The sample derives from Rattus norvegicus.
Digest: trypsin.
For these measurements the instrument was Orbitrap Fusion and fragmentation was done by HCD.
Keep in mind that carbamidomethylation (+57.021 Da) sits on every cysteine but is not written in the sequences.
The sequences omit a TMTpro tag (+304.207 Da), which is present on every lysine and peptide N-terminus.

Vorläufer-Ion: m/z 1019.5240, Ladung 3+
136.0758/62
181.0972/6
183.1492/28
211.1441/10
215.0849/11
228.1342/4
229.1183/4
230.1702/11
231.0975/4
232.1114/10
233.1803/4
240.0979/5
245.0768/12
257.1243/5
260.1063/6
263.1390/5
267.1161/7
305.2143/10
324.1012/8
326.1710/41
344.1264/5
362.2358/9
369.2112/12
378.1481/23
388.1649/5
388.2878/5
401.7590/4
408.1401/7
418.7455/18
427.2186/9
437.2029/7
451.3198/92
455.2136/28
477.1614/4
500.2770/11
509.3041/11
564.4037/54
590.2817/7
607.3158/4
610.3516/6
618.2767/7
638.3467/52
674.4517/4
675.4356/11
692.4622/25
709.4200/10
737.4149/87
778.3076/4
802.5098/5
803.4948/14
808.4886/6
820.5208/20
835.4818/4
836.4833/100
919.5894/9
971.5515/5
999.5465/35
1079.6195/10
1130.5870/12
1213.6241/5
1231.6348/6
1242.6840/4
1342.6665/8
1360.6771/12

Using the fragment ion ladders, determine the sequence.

The precursor appears at m/z 1019.5240 with charge 3+; its neutral mass is 3055.550 Da.

The y-ion series, read from the C-terminus, with a start of 19.018 (water plus a proton):
y1 451.3198: +432.3020 = K(+304.21)
y2 564.4037: +113.0839 = L/I
y3 692.4622: +128.0585 = Q
y4 820.5208: +128.0586 = Q
y5 919.5894: +99.0686 = V
y6 1079.6195: +160.0301 = C(+57.02)
y7 1242.6840: +163.0645 = Y
Last y ion to MH+: 1813.87 = a gap (residues unknown)

b ions in order from the N-terminus, measured from a proton (1.007):
b1 362.2358: +361.2285 = G with the terminal +304.21
b2 509.3041: +147.0683 = F
b3 638.3467: +129.0426 = E
b4 737.4149: +99.0682 = V
b5 836.4833: +99.0684 = V
b6 999.5465: +163.0632 = Y
b7 1130.5870: +131.0405 = M
b8 1231.6348: +101.0478 = T
b9 1360.6771: +129.0423 = E

Joining the ladders at b 1360.6771 and y 1242.6840: 454.20 = a gap (residues unknown)

What the steps support is GFEVVYMTE[gap 454.20]YCVQQLK; they leave the rest open. Read L as L or I.

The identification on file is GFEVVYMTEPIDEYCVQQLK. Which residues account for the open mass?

PIDE accounts for the 454.20 gap (calc. 454.206).
Its calculated mass is 3055.553 Da, and the precursor gives 3055.550.

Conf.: confident, 99%
Fragment matches: 136.08 = immonium Y; 183.15 = PI-CO internal; 211.14 = PI internal; 228.13 = VQ internal; 229.12 = EV internal; 231.10 = TE internal; 232.11 = CV-CO internal; 245.08 = DE internal; 257.12 = QQ internal; 260.11 = CV internal; 263.14 = VY internal; 305.21 = intact tag; 324.10 = YC internal; 326.17 = PID internal; 362.24 = b1; 388.16 = CVQ internal; 408.14 = DEY internal; 451.32 = y1; 455.21 = EPID internal; 509.30 = b2; 564.40 = y2; 610.35 = a3; 618.28 = PIDEY internal; 638.35 = b3; 674.45 = y3-H2O; 675.44 = y3-NH3; 692.46 = y3; 709.42 = a4; 737.41 = b4; 778.31 = PIDEYC internal; 802.51 = y4-H2O; 803.49 = y4-NH3; 808.49 = a5; 820.52 = y4; 836.48 = b5; 919.59 = y5; 971.55 = a6; 999.55 = b6; 1079.62 = y6; 1130.59 = b7; 1213.62 = b8-H2O; 1231.63 = b8; 1242.68 = y7; 1342.67 = b9-H2O; 1360.68 = b9